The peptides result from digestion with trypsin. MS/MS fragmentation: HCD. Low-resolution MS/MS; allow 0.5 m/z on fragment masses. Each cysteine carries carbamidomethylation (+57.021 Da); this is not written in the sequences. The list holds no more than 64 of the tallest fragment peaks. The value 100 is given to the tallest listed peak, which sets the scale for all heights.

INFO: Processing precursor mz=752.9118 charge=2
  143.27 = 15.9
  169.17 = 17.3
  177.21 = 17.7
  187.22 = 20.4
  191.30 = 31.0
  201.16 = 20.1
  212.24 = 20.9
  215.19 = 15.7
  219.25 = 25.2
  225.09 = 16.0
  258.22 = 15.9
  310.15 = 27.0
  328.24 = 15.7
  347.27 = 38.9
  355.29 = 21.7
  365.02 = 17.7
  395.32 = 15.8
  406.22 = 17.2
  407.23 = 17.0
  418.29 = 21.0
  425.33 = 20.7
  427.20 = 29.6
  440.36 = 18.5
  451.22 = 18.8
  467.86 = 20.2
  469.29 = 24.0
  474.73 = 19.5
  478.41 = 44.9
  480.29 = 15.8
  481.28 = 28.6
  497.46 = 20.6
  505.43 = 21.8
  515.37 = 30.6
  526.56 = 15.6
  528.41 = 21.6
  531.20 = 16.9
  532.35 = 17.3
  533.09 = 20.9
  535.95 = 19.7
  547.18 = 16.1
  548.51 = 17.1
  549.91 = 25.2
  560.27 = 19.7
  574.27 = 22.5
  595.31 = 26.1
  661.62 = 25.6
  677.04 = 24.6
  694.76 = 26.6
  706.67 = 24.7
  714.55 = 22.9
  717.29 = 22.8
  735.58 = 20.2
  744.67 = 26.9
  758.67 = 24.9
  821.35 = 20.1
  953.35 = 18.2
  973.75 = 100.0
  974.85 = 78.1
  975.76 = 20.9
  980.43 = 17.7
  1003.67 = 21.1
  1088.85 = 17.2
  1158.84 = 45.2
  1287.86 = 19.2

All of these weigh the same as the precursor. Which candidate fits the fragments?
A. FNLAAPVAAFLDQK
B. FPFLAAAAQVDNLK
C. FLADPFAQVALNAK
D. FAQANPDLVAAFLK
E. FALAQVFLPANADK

FAQANPDLVAAFLK, candidate D. Matching b and y ions: 0 for A, 1 for B, 2 for C, 9 for D and 4 for E.

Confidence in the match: very strong, 99%
Annotated peaks:
- 478.41: y4
- 973.75: y9
- 1158.84: y11
- 219.25: b2
- 347.27: b3
- 418.29: b4
- 532.35: b5
- 201.16: b2-H2O
- 515.37: b5-NH3
- 191.30: a2
- 974.85: y9 iso1